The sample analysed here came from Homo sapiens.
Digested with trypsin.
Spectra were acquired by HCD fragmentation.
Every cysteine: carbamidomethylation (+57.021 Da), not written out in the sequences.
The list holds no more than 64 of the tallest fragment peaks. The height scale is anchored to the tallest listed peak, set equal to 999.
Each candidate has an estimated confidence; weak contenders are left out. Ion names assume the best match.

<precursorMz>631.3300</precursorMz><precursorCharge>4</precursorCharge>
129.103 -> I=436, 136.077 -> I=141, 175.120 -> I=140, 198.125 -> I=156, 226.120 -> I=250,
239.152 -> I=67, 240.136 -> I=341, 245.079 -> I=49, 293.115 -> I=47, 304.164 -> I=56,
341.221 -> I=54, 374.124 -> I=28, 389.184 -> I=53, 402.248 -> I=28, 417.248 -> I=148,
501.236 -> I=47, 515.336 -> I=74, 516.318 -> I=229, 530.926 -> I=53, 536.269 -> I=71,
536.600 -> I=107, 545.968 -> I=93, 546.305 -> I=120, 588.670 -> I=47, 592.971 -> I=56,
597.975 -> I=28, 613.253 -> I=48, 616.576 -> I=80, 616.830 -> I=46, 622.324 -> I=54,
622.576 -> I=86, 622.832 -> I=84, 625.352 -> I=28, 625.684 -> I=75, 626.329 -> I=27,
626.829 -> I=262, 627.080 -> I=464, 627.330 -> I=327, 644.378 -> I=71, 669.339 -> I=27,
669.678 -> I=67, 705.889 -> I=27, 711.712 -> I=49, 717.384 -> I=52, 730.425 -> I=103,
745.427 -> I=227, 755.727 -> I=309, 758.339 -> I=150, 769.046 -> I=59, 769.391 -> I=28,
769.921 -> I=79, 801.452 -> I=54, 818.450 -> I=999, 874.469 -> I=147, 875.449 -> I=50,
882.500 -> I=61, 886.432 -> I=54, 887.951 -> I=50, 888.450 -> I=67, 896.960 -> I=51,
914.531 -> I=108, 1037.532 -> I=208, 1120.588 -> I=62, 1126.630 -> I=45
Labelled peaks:
175.120: y1+
198.125: int PQ-CO
226.120: int PQ
240.136: b2-H2O+
245.079: int DE
304.164: y2+
374.124: int DEE
417.248: y3+
516.318: y4+
545.968: y14+++
546.305: y14+++ isotope
588.670: y15+++
613.253: b5-H2O+
626.829: parent-H2O++++
627.080: parent-NH3++++
627.330: parent-NH3++++ isotope
705.889: y12++
717.384: y18+++
755.727: y19+++
769.921: y13++
801.452: y7+
818.450: y14++
882.500: y15++
887.951: b15-H2O++
888.450: b15-H2O++ isotope
896.960: b15++
914.531: y8+
1126.630: y10+
Ranked matches: {"(ac)-SKDEEQKPQQRPDLAVDVLER": "99%"}
Modified residues: acetylation on the N-terminus | Bond coverage: 14 of 20 | From protein: Leukocyte-associated immunoglobulin-like receptor 1 (LAIR1, Q6GTX8) | Location: 199-219 | Taxon: Homo sapiens | Stretches of unproven order: S1-K2, E4-Q6, Q10-R11, P12-D13, V16-D17